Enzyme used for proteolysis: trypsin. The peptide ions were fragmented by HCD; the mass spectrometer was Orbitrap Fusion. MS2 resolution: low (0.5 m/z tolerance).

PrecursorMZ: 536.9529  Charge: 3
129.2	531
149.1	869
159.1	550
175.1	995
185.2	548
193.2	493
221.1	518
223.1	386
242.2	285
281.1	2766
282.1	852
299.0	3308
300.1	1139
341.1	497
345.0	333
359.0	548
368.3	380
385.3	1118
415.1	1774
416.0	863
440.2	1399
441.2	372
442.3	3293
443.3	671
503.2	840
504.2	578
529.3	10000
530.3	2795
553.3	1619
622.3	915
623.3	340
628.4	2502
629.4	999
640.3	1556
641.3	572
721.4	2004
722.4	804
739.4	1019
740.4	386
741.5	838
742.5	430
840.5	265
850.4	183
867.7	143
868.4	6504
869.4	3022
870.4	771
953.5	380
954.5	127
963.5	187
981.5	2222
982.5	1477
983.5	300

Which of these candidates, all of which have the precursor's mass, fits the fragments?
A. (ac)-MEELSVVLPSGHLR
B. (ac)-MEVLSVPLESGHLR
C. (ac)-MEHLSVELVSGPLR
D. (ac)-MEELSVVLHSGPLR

C, (ac)-MEHLSVELVSGPLR. The number of matched b and y ions is 2 for A, 2 for B, 15 for C and 6 for D.

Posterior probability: 99%
Fragment assignments:
175.1: y(1)
193.2: y(3)²⁺
368.3: y(3)-NH3
385.3: y(3)
440.2: b(3)
441.2: b(3)+i
442.3: y(4)
443.3: y(4)+i
529.3: y(5)
530.3: y(5)+i
553.3: b(4)
622.3: b(5)-H2O
623.3: b(5)-H2O+i
628.4: y(6)
629.4: y(6)+i
640.3: b(5)
641.3: b(5)+i
721.4: b(6)-H2O
722.4: b(6)-H2O+i
739.4: b(6)
740.4: b(6)+i
741.5: y(7)
742.5: y(7)+i
850.4: b(7)-H2O
868.4: b(7)
869.4: b(7)+i
963.5: b(8)-H2O
981.5: b(8)
982.5: b(8)+i